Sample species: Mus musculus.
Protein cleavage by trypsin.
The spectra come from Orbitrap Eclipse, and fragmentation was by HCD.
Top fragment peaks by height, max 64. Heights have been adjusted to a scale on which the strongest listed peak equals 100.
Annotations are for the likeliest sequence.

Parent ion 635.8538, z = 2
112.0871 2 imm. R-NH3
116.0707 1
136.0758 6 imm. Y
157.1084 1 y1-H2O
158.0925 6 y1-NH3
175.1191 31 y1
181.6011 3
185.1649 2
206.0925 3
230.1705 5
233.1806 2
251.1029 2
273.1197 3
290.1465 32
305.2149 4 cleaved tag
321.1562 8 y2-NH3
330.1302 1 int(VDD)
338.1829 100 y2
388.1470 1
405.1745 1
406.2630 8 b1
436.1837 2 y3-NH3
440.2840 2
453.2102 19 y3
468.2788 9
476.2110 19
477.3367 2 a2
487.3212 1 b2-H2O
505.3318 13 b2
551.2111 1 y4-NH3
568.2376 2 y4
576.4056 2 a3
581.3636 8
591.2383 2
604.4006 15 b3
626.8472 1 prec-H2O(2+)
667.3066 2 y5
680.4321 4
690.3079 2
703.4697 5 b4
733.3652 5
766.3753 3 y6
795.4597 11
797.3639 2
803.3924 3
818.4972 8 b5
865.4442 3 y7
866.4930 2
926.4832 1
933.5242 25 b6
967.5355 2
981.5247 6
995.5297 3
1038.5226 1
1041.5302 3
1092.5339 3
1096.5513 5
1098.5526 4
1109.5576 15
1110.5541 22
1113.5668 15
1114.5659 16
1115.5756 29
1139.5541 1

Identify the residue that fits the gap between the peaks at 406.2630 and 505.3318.
The spacing comes out at 99.0688. That corresponds to valine (V), residue mass 99.0684.

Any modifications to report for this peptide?
Yes - a TMTpro tag on the N-terminus.

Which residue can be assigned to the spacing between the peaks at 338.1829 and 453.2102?
A gap of 115.0273 fits aspartate (D), residue mass 115.0269.

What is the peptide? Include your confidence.
(+304.21)-TVVVDDYR (very strong, 99%)
Apparently also in the isolation window: (+304.21)-YIVDADDR/2 at m/z 635.83, with y2 290.15, y3 405.17, y4 476.21, b2 581.36, y5 591.24, b3 680.43, y6 690.31, b4 795.46, y7 803.39, b5 866.49, b6 981.52, b7 1096.55